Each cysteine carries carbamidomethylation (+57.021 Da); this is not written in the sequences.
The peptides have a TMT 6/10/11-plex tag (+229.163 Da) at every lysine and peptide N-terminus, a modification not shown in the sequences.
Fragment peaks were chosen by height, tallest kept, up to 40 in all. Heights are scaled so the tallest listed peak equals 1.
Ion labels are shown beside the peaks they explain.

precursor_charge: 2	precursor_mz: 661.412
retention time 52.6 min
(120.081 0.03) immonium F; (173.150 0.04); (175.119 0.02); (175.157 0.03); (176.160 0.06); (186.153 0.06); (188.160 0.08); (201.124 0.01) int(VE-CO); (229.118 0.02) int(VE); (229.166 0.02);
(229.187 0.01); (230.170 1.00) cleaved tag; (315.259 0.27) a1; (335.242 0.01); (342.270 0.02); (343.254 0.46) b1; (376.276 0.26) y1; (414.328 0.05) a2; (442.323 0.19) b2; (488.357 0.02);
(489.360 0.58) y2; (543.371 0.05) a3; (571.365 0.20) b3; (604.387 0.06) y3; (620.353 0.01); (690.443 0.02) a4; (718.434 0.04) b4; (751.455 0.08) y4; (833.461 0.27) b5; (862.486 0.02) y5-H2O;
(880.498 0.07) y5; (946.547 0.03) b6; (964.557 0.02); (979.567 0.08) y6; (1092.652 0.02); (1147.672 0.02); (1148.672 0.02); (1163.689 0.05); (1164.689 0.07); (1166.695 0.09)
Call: LVEFDLK [confident, 99%]
Modified residues: only the fixed ones; Formula: C57[13C]8H106N10[15N]2O16; Calculated monoisotopic mass: 1320.8059 Da; Source protein: Phenylalanine--tRNA ligase, mitochondrial (Fars2, Q99M01); Precursor neutral mass: 1320.809 Da; Order not shown by the fragments: none

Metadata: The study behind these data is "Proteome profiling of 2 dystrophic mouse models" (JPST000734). Source organism: Mus musculus. Sample conditions: strain: C57BL/6 background; material: tibialis anterior muscle; health: mixed: healthy and Duchenne muscular dystrophy models; time: 80 weeks of age; multiplexed genotypes: wild type, mdx, mdx52 (3 mice each); fraction: IEF fraction 46. Peptides were produced with trypsin as the protease. Spectra from Q Exactive, fragmentation method HCD.